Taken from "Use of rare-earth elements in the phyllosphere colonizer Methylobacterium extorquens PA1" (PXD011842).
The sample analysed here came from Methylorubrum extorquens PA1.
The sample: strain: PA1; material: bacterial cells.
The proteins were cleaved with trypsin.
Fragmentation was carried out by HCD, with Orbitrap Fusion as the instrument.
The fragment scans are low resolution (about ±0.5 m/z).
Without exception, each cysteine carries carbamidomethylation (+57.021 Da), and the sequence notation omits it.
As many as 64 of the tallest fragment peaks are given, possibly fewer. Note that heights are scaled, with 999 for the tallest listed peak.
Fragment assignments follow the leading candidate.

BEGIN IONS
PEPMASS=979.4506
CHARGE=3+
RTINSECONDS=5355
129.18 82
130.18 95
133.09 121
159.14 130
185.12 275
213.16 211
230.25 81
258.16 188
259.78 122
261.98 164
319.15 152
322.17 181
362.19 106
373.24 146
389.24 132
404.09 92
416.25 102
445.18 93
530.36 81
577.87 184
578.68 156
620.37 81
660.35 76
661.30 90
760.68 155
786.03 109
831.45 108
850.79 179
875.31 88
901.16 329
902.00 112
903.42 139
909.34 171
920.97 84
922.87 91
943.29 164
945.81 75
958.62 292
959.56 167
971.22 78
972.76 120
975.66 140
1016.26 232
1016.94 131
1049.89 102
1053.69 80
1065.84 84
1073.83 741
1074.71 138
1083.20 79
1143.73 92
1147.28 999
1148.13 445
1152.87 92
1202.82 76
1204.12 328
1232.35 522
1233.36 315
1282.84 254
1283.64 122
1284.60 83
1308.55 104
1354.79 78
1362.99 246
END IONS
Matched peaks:
y19++: 1147.28
y18++: 1073.83
y21++: 1232.35
y15++: 901.16
y16++: 958.62
a2+: 185.12
y22++: 1282.84
y23++: 1362.99
y17++: 1016.26
b2+: 213.16
y9++: 577.87
y2+: 322.17
y14++: 850.79
b3+: 373.24
y13++: 786.03
b23++: 1308.55
Call: IVCTGLFDDDTETAEDYREALAEFR
Conf.: 0.99
PTMs: only the fixed ones; Formula: C126H190N32O47S; Precursor error: +4.0 ppm; Share of listed intensity explained: 45%; Bonds covered: 12 of 24; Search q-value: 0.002; Protein match: Putative haloacid dehalogenase-like hydrolase, HAD-superfamily subfamily IIA hydrolase (TK0001_4509, A0A2N9AUU3); Residues: 135-159; Protein's organism: Methylorubrum extorquens; Order not shown by the fragments: I1-V2, G5-L6, T13-D16, Y17-E23, F24-R25